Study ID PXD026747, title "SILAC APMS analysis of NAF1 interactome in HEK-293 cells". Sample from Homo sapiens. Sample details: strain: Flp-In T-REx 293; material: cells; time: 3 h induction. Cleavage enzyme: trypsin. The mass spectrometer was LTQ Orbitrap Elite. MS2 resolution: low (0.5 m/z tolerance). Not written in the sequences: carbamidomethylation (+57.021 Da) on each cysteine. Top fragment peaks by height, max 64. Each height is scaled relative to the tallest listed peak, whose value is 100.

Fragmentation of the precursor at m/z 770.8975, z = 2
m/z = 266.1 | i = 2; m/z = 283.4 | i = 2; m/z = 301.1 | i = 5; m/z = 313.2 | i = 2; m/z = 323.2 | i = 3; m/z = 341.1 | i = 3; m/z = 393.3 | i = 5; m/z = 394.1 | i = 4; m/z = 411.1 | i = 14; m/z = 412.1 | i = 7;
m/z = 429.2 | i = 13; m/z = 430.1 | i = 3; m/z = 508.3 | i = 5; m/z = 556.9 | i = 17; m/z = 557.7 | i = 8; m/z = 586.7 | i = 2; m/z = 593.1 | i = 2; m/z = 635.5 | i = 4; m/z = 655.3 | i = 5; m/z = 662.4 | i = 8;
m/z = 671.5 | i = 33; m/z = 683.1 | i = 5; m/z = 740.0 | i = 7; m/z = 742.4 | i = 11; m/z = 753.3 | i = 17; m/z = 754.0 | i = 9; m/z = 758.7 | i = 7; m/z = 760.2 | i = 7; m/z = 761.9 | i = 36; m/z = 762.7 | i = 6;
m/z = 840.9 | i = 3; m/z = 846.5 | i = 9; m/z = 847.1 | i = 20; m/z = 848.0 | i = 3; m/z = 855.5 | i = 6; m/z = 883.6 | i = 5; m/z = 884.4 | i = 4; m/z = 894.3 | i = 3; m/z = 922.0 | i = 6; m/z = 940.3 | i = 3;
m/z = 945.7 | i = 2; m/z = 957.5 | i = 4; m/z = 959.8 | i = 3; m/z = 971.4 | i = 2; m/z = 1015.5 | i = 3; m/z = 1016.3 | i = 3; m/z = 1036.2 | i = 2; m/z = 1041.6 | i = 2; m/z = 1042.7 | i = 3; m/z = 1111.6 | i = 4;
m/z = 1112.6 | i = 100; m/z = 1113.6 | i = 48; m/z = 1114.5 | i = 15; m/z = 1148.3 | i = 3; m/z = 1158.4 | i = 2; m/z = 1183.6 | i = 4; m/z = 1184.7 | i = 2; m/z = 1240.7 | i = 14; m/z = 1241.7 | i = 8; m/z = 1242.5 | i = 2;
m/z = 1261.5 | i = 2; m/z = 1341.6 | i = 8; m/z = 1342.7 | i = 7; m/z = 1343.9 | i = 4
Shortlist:
1. AQTGAPCLSFDIVR(+6) | 0.99
Formula: C60[13C]6H107N19O21S
Calculated monoisotopic mass: 1539.7811 Da
Explained intensity: 61%
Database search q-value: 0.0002
Neutral mass: 1539.780 Da
Residues whose order the peaks leave open: A1-Q2, P6-C7, F10-D11, V13-R14
Explained peaks:
- y3, 393.3
- y5, 655.3
- y6, 742.4
- y7, 855.5
- y9, 1112.6
- y9++, 556.9
- y10, 1183.6
- y11, 1240.7
- y12, 1341.6
- y12++, 671.5
- b3, 301.1
- b5, 429.2
- b12, 1261.5
- y12-H2O++, 662.4
- b4-NH3, 341.1
- b5-H2O, 411.1
- prec-H2O++, 761.9
- b5 isotope, 430.1
- y9 isotope, 1113.6
- y10 isotope, 1184.7
- y11 isotope, 1241.7